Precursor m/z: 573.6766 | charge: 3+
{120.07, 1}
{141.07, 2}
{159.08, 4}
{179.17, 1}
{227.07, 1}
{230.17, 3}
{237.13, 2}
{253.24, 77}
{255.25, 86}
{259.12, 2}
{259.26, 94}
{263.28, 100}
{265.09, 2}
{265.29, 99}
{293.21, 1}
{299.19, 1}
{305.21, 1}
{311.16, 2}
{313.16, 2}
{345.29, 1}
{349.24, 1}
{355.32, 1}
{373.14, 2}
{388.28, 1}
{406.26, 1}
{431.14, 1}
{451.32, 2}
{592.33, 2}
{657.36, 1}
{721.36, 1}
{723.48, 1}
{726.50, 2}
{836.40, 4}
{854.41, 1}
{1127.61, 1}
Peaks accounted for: y1 at 451.32 | b1 at 406.26 | b3 at 592.33 | b4 at 721.36 | b5 at 836.40 | intact tag at 305.21
Putative peptide: (tmtpro)-TGEEDK(tmtpro)K(tmtpro)
Match probability: 90%
Also possible: nothing close
Molecular formula: C56[13C]21H130N12[15N]6O24
Share of listed intensity explained: 2%
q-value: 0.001
Protein's organism: Cricetulus griseus

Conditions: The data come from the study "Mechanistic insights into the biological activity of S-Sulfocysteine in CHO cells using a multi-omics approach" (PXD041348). Biological source: Cricetulus griseus. Conditions of this sample: run type: fraction series; strain: CHO-K1 GS; material: cells; extract: tryptic peptides, high pH reversed-phase fraction; fraction: fraction 2. The protease here was trypsin. The instrument was timsTOF Pro.